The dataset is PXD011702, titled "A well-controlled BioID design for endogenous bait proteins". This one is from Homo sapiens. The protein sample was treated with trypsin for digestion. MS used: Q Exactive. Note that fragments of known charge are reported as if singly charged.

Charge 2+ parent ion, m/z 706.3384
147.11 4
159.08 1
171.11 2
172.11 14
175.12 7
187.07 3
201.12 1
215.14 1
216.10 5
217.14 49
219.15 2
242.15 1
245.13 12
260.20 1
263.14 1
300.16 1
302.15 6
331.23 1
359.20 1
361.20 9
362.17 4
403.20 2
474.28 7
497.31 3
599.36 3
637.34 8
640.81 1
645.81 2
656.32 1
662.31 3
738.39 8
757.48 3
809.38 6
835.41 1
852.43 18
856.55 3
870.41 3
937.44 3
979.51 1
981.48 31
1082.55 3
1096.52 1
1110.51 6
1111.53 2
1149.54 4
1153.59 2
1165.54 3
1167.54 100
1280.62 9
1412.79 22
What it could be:
1. MLGEENTYLWR, 99%
Mods: none | Formula: C63H94N16O19S | Precursor mass error: +1.5 ppm | Cleavages seen: 10 of 10 | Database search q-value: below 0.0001 | Source protein: Solute carrier family 25 member 3 (SLC25A3, Q00325) | Residues: 151-161 | Termini: one end was not made by the enzyme
Assigned peaks: 159.08 (internal GE-CO) | 171.11 (internal LG) | 175.12 (y1) | 187.07 (internal GE) | 216.10 (internal NT) | 217.14 (a2) | 245.13 (b2) | 300.16 (internal LGE) | 302.15 (b3) | 361.20 (y2) | 474.28 (y3) | 637.34 (y4) | 640.81 (y10^2) | 738.39 (y5) | 835.41 (y6-NH3) | 852.43 (y6) | 981.48 (y7) | 1110.51 (y8) | 1149.54 (y9-H2O) | 1167.54 (y9) | 1280.62 (y10)